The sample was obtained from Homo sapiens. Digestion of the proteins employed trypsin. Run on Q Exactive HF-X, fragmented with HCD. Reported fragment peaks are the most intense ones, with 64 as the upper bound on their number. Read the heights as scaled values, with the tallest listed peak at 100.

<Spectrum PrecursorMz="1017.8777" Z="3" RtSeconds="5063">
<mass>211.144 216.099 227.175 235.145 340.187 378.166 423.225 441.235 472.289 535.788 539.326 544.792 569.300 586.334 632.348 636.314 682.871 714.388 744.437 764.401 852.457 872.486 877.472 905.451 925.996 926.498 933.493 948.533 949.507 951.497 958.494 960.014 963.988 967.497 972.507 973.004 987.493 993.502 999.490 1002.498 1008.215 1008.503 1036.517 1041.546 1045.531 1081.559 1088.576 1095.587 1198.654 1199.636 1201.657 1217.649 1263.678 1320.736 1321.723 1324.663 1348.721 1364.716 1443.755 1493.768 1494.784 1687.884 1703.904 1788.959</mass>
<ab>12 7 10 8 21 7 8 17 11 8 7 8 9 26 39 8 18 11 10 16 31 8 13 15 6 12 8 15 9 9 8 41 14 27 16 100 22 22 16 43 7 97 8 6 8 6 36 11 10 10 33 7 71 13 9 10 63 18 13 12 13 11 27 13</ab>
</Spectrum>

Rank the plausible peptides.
{"VRELFVQSEIFPLETPAFAIKEQGFR": "99%"}

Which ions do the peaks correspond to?
y11 1263.678, b11 1348.721, y11^2 632.348, b9 1088.576, b10 1201.657, y15^2 852.457, y15 1703.904, int(PLE) 340.187, y12^2 682.871, y12 1364.716, int(PLET) 441.235, y6 764.401, y8 948.533, y7 877.472, b15 1788.959, int(PL) 211.144, y13 1493.768, y16^2 iso1 926.498, b12-18^2 714.388, y9 1095.587, b14 1687.884, b6 744.437, b7 872.486, b9^2 544.792, y5 636.314, b9-18^2 535.788, int(QS) 216.099, y16^2 925.996, y19-18^2 1081.559